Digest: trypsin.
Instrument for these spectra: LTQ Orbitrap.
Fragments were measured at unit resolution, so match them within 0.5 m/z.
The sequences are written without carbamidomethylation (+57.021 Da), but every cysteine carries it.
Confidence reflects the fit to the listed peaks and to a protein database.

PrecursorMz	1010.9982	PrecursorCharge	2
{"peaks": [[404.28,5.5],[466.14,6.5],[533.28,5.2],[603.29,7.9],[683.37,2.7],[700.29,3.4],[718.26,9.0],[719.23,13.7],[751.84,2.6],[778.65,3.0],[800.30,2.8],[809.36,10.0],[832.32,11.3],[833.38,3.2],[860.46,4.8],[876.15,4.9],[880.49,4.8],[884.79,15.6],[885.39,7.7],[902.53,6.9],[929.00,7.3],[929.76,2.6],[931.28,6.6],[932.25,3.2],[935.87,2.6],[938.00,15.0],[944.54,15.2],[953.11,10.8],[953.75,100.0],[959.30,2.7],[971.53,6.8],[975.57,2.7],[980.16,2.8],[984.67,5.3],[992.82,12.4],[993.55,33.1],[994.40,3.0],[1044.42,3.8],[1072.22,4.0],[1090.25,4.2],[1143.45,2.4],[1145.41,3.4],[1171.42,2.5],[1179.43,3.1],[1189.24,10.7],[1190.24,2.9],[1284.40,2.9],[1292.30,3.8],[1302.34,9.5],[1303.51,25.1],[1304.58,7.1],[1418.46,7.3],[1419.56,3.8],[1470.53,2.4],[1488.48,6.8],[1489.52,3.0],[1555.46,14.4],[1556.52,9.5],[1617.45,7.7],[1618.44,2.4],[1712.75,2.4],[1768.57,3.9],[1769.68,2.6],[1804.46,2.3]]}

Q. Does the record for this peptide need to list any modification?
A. Modifications to report: none.

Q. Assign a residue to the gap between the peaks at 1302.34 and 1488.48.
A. The distance between the peaks is 186.14, which fits the residue mass of tryptophan (W), 186.08.

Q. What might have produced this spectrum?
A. DHGGVHDGTTIVLWEWAK
Est. probability: 0.99

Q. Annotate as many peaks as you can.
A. 719.23 y5 | 832.32 y6 | 931.28 y7 | 1044.42 y8 | 1145.41 y9 | 1303.51 y11 | 1418.46 y12 | 1555.46 y13 | 1768.57 y16 | 884.79 y16^2 | 953.75 y17^2 | 466.14 b5 | 718.26 b7 | 876.15 b9 | 1090.25 b11 | 1189.24 b12 | 1302.34 b13 | 1488.48 b14 | 1617.45 b15 | 809.36 b15^2 | 938.00 b17^2 | 944.54 y17-H2O^2 | 959.30 b10-H2O | 1072.22 b11-H2O | 1171.42 b12-H2O | 1284.40 b13-H2O | 1470.53 b14-H2O | 833.38 y6 isotope | 932.25 y7 isotope | 1190.24 b12 isotope | 1304.58 y11 isotope | 1419.56 y12 isotope | 1489.52 b14 isotope | 1556.52 y13 isotope | 1618.44 b15 isotope | 1769.68 y16 isotope

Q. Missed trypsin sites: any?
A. The peptide contains none.

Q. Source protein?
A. Ricin B-like lectin R40C1 (R40C1, Q10M12), residues 151 to 168; it is shared, with other genes numbering 2.